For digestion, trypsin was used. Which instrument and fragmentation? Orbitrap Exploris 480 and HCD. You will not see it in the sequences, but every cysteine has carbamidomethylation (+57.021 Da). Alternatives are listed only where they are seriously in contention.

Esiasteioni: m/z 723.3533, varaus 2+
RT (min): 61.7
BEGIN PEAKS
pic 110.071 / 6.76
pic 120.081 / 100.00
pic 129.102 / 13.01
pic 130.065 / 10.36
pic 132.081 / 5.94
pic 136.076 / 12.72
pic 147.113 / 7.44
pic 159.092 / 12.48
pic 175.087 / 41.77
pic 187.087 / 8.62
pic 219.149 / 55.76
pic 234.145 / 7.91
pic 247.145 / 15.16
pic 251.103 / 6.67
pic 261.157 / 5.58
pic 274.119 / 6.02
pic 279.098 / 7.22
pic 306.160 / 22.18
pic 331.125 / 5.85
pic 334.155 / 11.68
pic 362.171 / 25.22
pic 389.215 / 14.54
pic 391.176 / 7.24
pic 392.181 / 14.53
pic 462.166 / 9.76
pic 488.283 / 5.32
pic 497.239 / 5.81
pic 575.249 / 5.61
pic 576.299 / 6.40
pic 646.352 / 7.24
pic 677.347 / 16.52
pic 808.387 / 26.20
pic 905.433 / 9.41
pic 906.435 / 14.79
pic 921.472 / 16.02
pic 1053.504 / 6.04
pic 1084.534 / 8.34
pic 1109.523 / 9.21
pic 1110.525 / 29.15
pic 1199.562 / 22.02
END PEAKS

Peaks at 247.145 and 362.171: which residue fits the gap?
The residue matching the gap of 115.026 is aspartate (D), residue mass 115.027.

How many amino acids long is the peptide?
It has 12 residues.

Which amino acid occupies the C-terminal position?
The residue is lysine (K).

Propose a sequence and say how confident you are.
FVDYLMTNDISK
Confidence in the match: confident

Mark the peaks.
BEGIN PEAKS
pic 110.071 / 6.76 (none)
pic 120.081 / 100.00 (F immonium)
pic 129.102 / 13.01 (y1-H2O)
pic 130.065 / 10.36 (none)
pic 132.081 / 5.94 (none)
pic 136.076 / 12.72 (Y immonium)
pic 147.113 / 7.44 (y1)
pic 159.092 / 12.48 (none)
pic 175.087 / 41.77 (none)
pic 187.087 / 8.62 (none)
pic 219.149 / 55.76 (a2)
pic 234.145 / 7.91 (y2)
pic 247.145 / 15.16 (b2)
pic 251.103 / 6.67 (int DY-CO)
pic 261.157 / 5.58 (none)
pic 274.119 / 6.02 (none)
pic 279.098 / 7.22 (int DY)
pic 306.160 / 22.18 (none)
pic 331.125 / 5.85 (int TND)
pic 334.155 / 11.68 (none)
pic 362.171 / 25.22 (b3)
pic 389.215 / 14.54 (none)
pic 391.176 / 7.24 (none)
pic 392.181 / 14.53 (int DYL)
pic 462.166 / 9.76 (int MTND)
pic 488.283 / 5.32 (none)
pic 497.239 / 5.81 (none)
pic 575.249 / 5.61 (none)
pic 576.299 / 6.40 (y5)
pic 646.352 / 7.24 (none)
pic 677.347 / 16.52 (y6)
pic 808.387 / 26.20 (y7)
pic 905.433 / 9.41 (none)
pic 906.435 / 14.79 (none)
pic 921.472 / 16.02 (y8)
pic 1053.504 / 6.04 (none)
pic 1084.534 / 8.34 (y9)
pic 1109.523 / 9.21 (none)
pic 1110.525 / 29.15 (none)
pic 1199.562 / 22.02 (y10)
END PEAKS

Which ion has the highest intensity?
What appears at m/z 120.081 is F immonium, namely the immonium ion of phenylalanine.